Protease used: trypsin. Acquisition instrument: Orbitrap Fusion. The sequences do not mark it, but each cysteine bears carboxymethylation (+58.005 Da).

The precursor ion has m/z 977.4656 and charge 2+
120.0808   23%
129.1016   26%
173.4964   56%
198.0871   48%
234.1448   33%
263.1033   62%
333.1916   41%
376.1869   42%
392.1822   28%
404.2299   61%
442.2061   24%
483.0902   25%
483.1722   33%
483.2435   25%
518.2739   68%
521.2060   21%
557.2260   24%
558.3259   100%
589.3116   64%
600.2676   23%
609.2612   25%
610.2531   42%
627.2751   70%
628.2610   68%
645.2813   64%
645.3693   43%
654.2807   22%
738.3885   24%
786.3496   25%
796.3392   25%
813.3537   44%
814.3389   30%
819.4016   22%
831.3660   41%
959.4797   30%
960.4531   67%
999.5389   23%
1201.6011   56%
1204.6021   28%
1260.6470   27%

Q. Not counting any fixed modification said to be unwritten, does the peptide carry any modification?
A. Affirmative: biotinylation on K9.

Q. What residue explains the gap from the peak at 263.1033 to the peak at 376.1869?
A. The difference is 113.0836, which corresponds to leucine or isoleucine (L/I), residue mass 113.0841.

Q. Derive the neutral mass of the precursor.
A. The calculation (m/z − 1.00728) × 2 returns 1952.917 Da.

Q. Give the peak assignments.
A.
ion	m/z
y2	234.1448
y5	558.3259
y6	645.3693
y7	999.5389
y9	1201.6011
b2	263.1033
b3	376.1869
b5	654.2807
y1-H2O	129.1016
DLY internal	392.1822
Imm-F	120.0808

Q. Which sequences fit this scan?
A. FDLYDVDSK(+226.08)SPNLSK
Confidence in the match: highly likely
Alternative assignments: none in contention

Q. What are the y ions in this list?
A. y2, y5, y6, y7 and y9.

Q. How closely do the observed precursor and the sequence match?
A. Compared with the calculated m/z (977.4668), the error amounts to -1.2 ppm.